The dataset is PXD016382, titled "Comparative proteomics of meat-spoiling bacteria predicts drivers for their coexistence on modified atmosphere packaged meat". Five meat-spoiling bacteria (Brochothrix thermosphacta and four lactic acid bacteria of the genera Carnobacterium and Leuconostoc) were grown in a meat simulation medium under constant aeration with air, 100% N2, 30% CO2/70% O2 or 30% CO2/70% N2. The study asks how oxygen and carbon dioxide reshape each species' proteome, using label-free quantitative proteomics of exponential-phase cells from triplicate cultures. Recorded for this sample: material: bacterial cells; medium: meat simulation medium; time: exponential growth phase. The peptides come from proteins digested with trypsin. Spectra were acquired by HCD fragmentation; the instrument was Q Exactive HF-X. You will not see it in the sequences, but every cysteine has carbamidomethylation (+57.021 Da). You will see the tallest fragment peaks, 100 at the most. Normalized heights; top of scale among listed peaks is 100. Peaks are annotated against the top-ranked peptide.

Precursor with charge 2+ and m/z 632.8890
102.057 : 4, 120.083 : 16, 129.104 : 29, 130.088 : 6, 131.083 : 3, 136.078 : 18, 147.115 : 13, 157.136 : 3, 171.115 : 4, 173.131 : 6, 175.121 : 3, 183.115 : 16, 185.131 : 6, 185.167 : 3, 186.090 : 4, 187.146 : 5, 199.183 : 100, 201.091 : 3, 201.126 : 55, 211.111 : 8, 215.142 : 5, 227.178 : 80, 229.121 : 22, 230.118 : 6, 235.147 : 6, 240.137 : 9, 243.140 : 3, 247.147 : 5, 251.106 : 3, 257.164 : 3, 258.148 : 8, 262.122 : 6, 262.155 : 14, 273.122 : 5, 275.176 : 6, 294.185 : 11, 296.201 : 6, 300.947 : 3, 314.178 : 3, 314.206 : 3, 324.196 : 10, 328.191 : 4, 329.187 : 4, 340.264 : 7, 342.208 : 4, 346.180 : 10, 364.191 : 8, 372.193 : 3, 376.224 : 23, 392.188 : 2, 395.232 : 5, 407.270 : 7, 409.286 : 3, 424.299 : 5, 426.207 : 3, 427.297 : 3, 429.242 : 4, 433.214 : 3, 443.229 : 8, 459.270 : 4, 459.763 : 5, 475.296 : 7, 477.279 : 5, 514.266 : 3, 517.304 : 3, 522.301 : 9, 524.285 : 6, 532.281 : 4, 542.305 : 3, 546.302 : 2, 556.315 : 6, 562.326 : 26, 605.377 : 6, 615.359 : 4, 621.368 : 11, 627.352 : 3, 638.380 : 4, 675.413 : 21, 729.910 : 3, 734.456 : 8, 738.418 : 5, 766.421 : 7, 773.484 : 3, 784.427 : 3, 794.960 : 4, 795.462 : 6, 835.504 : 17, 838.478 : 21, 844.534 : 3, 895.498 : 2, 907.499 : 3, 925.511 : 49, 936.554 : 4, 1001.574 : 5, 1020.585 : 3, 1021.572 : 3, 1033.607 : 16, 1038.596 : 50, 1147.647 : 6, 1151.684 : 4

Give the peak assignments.
* 129.104 = y1-18
* 130.088 = y1-17
* 136.078 = immonium Y
* 147.115 = y1
* 173.131 = int(LS-28)
* 183.115 = int(LS-18)
* 199.183 = a2
* 201.126 = int(LS)
* 227.178 = b2
* 230.118 = int(TQ)
* 251.106 = int(SY)
* 257.164 = y2-18
* 258.148 = y2-17
* 275.176 = y2
* 329.187 = int(VTQ)
* 340.264 = b3
* 346.180 = int(LSY-18)
* 364.191 = int(LSY)
* 376.224 = y3
* 409.286 = b4-18
* 427.297 = b4
* 475.296 = y4
* 477.279 = int(LLSY)
* 562.326 = y5
* 675.413 = y6
* 838.478 = y7
* 907.499 = y8-18
* 925.511 = y8
* 1020.585 = y9-18
* 1021.572 = y9-17
* 1038.596 = y9
* 1151.684 = y10

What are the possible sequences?
LLLSYLSVTQK (confidence 99%)

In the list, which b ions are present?
b2, b3 and b4.